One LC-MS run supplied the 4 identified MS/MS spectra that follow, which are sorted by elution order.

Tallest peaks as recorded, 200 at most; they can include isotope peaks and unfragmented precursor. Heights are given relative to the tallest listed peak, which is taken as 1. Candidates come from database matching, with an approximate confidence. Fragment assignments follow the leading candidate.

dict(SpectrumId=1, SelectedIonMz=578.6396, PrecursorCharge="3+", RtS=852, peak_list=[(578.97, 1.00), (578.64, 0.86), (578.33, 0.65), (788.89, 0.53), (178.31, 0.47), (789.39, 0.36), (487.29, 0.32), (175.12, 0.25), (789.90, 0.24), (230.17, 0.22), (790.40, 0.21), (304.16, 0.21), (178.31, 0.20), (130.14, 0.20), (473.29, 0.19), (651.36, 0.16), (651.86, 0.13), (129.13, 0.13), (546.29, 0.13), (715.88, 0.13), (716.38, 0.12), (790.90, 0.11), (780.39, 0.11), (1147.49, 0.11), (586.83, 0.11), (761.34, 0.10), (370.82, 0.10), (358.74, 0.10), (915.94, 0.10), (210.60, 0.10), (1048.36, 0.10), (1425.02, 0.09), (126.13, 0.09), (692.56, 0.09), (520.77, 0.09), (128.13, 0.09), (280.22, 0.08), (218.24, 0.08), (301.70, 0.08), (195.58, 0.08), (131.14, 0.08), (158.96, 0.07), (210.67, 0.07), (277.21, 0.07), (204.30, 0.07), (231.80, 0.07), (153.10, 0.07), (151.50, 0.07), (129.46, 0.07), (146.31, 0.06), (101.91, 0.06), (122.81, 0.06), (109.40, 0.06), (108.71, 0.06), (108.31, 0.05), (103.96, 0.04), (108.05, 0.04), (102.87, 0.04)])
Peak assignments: y1 175.12; y2 304.16; y6 761.34; y9 1147.49; b2++ 358.74; b4++ 487.29; b6++ 586.83; b7++ 651.36; b8++ 715.88; b9++ 780.39; parent+++ 578.64; whole tag 230.17; tag reporter 126.13; tag reporter 128.13; tag reporter 129.13; tag reporter 130.14; tag reporter 131.14; parent+++ isotope 578.97; b7++ isotope 651.86; b8++ isotope 716.38
Rank 1: [TMT6plex]-K[TMT6plex]EQEAQEEER
ID confidence: 0.99
Alternative assignments: none close
Theoretical neutral mass: 1732.8997 Da
Intensity explained: 47%
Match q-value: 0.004

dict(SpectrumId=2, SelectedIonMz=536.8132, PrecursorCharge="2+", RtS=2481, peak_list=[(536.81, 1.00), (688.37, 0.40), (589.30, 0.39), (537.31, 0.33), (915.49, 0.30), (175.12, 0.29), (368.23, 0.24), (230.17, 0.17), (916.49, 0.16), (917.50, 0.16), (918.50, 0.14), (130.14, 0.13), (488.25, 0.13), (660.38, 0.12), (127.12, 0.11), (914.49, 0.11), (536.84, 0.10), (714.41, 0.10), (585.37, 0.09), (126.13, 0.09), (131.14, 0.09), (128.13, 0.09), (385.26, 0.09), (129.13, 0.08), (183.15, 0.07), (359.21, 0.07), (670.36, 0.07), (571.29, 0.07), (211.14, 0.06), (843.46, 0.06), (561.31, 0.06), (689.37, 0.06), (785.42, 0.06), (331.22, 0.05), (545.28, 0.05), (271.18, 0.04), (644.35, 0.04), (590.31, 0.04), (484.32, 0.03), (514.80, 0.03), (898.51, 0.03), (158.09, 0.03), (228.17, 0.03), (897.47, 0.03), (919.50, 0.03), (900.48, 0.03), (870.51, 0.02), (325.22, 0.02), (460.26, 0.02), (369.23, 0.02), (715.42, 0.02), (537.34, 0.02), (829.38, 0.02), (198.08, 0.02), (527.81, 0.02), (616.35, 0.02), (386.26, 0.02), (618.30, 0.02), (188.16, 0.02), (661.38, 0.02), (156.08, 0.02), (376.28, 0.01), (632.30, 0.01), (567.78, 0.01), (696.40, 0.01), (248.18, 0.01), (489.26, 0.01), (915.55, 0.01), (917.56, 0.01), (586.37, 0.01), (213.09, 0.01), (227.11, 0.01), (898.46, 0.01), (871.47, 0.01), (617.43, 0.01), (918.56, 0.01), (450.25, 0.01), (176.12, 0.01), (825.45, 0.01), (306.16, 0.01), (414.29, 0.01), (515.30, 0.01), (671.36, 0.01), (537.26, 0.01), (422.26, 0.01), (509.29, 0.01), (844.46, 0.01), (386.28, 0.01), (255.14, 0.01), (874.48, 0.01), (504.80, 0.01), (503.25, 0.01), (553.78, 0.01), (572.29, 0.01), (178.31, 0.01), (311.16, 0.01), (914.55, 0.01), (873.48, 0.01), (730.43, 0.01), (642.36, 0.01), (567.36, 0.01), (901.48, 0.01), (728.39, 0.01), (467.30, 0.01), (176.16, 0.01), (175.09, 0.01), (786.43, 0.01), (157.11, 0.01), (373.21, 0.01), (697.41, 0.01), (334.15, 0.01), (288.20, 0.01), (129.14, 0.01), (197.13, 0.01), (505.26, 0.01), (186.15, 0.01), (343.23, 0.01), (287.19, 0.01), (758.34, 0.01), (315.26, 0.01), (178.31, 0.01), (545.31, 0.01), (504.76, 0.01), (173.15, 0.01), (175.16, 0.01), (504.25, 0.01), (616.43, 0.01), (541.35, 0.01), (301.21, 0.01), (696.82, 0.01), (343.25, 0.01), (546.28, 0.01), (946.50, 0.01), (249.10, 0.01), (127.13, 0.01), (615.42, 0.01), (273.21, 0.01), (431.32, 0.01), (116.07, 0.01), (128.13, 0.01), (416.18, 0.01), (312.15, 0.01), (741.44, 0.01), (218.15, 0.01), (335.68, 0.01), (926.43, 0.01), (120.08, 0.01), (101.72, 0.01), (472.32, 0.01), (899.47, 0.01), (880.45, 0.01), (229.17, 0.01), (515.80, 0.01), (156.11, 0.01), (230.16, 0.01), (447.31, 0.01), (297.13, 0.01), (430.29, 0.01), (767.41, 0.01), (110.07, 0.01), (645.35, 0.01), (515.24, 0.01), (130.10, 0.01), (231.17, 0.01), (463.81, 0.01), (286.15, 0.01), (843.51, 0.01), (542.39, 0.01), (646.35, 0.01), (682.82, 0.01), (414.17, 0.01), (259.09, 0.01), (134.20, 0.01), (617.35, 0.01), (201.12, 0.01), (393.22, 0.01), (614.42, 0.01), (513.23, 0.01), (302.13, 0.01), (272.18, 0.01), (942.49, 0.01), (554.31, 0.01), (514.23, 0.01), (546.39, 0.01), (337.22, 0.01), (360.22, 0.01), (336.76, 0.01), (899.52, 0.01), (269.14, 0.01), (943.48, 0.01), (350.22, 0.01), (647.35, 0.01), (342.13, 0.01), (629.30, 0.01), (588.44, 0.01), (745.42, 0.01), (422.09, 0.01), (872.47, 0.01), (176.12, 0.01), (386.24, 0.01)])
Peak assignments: y1 175.12; y2 288.20; y3 385.26; y4 484.32; y5 585.37; y6 714.41; b1 359.21; b2 488.25; b3 589.30; b4 688.37; b5 785.42; b6 898.51; y1-H2O 157.11; y1-NH3 158.09; y2-NH3 271.18; y3-NH3 368.23; y4-NH3 467.30; y5-H2O 567.36; y6-H2O 696.40; b3-H2O 571.29; b4-H2O 670.36; b5-H2O 767.41; a1 331.22; a2 460.26; a3 561.31; a4 660.38; a6 870.51; parent-H2O++ 527.81; parent++ 536.81; internal PL-CO 183.15; internal VP 197.13; internal TV 201.12; internal PL 211.14; whole tag 230.17; tag reporter 126.13; tag reporter 127.12; tag reporter 127.13; tag reporter 128.13; tag reporter 128.13; tag reporter 129.13; tag reporter 129.14; tag reporter 130.14; tag reporter 131.14; y1 isotope 176.12; whole tag isotope 231.17; y2-NH3 isotope 272.18; b1 isotope 360.22; y3-NH3 isotope 369.23; y3 isotope 386.26; b2 isotope 489.26; parent++ isotope 537.31; b3-H2O isotope 572.29; y5 isotope 586.37; b3 isotope 590.31; a4 isotope 661.38; b4-H2O isotope 671.36; b4 isotope 689.37; y6-H2O isotope 697.41; y6 isotope 715.42; b5 isotope 786.43; b6 isotope 899.52
Rank 1: [TMT6plex]-EETVPLR
ID confidence: 0.99
Alternative assignments: none close
Theoretical neutral mass: 1071.6127 Da
Intensity explained: 69%
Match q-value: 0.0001

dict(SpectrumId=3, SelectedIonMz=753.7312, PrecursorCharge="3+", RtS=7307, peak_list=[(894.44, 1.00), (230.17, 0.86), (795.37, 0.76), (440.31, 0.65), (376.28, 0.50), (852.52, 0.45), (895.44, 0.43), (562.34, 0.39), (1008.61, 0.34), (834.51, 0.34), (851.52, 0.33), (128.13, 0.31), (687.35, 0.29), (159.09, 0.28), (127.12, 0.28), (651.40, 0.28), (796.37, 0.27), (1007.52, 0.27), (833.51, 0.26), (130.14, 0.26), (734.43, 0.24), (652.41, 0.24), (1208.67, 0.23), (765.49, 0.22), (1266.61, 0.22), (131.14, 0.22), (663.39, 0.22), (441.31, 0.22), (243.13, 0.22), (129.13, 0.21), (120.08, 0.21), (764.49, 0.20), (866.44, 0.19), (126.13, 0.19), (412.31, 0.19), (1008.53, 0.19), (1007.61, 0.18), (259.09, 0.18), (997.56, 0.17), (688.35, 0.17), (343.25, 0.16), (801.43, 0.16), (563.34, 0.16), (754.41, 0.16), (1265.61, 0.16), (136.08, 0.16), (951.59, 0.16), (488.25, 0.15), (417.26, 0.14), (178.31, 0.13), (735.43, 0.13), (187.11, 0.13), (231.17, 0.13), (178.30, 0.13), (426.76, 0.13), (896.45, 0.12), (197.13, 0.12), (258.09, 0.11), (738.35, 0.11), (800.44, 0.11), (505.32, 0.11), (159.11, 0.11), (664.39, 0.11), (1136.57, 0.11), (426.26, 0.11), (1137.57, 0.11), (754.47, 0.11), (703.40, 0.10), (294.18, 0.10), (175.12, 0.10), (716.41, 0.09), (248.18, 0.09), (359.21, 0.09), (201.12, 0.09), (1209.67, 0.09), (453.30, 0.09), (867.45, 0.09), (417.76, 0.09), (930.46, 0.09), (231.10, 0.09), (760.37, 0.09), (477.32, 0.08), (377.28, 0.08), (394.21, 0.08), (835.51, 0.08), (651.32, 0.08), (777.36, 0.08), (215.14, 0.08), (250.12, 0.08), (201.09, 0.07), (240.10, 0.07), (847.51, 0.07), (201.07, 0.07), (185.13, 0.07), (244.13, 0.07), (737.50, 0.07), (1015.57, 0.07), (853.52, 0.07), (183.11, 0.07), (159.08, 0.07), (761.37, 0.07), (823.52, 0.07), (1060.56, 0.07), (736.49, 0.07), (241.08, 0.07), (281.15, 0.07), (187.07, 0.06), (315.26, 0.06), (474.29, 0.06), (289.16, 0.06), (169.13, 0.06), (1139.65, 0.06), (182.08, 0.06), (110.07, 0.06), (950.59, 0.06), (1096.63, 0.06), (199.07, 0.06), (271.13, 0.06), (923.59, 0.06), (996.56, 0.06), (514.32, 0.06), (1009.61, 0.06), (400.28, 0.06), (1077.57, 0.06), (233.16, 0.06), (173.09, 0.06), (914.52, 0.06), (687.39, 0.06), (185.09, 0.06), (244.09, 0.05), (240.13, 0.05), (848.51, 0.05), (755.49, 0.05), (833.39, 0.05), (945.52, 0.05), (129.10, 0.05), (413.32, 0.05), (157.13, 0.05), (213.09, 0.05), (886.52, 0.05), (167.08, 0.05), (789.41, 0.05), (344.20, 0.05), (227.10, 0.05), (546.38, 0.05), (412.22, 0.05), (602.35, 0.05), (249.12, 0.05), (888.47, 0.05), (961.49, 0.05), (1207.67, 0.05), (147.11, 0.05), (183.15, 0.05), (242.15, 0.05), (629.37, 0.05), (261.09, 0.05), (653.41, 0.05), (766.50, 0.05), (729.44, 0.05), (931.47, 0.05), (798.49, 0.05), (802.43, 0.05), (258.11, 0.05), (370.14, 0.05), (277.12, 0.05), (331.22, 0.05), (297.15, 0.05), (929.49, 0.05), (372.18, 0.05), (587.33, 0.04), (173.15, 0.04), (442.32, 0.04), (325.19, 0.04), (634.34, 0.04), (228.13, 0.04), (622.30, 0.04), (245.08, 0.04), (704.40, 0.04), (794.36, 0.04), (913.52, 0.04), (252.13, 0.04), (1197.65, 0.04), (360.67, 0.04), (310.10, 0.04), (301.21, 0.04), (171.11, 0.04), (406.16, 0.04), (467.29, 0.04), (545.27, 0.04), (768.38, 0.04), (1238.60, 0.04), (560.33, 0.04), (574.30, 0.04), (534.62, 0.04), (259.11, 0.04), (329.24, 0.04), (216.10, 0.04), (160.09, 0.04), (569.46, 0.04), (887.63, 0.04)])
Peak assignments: y1 376.28; y2 505.32; y3 562.34; y4 663.39; y5 734.43; y6 847.51; b1 359.21; b2 488.25; b3 651.32; b4 738.35; b5 795.37; b6 894.44; b7 1007.52; b8 1136.57; b9 1265.61; y5-H2O 716.41; b5-H2O 777.36; a1 331.22; a6 866.44; internal SGV 244.13; internal IEE 372.18; internal EEF 406.16; immonium F 120.08; immonium Y 136.08; whole tag 230.17; tag reporter 126.13; tag reporter 127.12; tag reporter 128.13; tag reporter 129.13; tag reporter 130.14; tag reporter 131.14; whole tag isotope 231.17; y1 isotope 377.28; y3 isotope 563.34; y4 isotope 664.39; y5 isotope 735.43; b5 isotope 796.37; y6 isotope 848.51; a6 isotope 867.45; b6 isotope 895.44; b6 2nd isotope 896.45; b7 isotope 1008.53; b8 isotope 1137.57; b9 isotope 1266.61
Rank 1: [TMT6plex]-EEYSGVIEEFLATGEK[TMT6plex]
ID confidence: 0.99
Alternative assignments: none close
Theoretical neutral mass: 2258.1724 Da
Intensity explained: 40%
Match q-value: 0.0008

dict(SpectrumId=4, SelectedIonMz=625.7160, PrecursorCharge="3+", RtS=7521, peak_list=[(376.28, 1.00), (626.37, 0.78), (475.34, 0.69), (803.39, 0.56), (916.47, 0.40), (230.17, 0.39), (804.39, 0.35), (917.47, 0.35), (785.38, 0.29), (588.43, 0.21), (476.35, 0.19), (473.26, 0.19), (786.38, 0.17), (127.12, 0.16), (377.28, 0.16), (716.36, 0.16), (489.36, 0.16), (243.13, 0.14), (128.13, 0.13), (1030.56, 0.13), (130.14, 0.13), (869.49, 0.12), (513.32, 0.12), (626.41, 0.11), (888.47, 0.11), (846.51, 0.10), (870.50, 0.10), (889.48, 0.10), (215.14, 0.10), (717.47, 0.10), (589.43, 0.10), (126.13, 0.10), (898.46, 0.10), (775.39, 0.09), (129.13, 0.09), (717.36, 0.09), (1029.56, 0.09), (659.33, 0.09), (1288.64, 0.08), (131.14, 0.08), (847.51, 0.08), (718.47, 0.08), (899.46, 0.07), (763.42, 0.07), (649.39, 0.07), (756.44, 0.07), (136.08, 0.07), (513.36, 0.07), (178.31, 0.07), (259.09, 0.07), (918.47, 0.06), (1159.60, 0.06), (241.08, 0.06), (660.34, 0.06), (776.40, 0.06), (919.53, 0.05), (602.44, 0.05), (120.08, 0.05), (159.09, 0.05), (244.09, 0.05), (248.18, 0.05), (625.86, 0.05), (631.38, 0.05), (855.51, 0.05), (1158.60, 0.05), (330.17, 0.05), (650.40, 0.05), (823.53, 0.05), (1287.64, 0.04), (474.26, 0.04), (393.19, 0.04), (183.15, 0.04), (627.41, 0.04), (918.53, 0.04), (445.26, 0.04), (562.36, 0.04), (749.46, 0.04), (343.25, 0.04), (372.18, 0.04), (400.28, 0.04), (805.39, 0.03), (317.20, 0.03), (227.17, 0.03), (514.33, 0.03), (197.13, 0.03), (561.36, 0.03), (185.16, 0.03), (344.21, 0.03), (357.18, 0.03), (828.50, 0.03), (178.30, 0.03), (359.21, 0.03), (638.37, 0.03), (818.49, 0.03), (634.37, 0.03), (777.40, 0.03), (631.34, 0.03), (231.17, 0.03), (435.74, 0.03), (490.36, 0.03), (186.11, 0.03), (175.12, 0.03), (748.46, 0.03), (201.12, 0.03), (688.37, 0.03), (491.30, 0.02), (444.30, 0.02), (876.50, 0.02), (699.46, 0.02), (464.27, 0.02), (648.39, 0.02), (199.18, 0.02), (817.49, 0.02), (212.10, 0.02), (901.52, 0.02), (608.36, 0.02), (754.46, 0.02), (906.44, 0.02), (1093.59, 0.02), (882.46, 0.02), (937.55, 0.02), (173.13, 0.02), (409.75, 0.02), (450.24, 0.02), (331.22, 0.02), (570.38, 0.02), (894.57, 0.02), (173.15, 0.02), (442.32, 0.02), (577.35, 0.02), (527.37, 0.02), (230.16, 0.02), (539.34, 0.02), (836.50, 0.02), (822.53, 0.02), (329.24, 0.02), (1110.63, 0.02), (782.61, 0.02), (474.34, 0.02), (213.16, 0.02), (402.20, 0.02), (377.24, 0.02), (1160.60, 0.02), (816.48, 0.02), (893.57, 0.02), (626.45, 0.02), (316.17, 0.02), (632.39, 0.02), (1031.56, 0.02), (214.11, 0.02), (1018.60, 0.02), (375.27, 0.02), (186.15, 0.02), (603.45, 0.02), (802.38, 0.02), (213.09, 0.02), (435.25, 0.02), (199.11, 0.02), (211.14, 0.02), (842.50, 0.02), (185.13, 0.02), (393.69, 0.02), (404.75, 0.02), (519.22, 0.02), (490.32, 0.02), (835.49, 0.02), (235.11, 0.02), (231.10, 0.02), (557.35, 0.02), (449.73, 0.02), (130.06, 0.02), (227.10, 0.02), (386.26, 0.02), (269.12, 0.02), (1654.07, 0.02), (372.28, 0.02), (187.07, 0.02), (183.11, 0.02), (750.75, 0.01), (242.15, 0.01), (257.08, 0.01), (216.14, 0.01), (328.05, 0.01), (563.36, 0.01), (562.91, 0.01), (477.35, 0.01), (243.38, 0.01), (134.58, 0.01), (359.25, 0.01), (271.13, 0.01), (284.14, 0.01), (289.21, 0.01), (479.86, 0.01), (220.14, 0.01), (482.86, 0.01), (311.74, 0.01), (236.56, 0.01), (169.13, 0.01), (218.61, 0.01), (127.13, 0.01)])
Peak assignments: y1 376.28; y2 489.36; y3 602.44; y5 822.53; y6 893.57; b1 317.20; b3 513.32; b5 754.46; b6 869.49; b9 1110.63; y1-NH3 359.25; a1 289.21; a2 386.26; immonium Y 136.08; whole tag 230.17; tag reporter 126.13; tag reporter 127.12; tag reporter 127.13; tag reporter 128.13; tag reporter 129.13; tag reporter 130.14; tag reporter 131.14; whole tag isotope 231.17; y1 isotope 377.28; y2 isotope 490.36; b3 isotope 514.33; y3 isotope 603.45; b6 isotope 870.50; y6 isotope 894.57
Rank 1: [TMT6plex]-SPVLQDIAGYLLK[TMT6plex]
ID confidence: 0.99
Alternative assignments: none close
Theoretical neutral mass: 1874.1283 Da
Intensity explained: 24%
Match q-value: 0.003

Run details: This one is from Mus musculus. The sample: material: jejunal tissue. The protease used was trypsin. MS instrument: Orbitrap Fusion Lumos | fragmentation: HCD.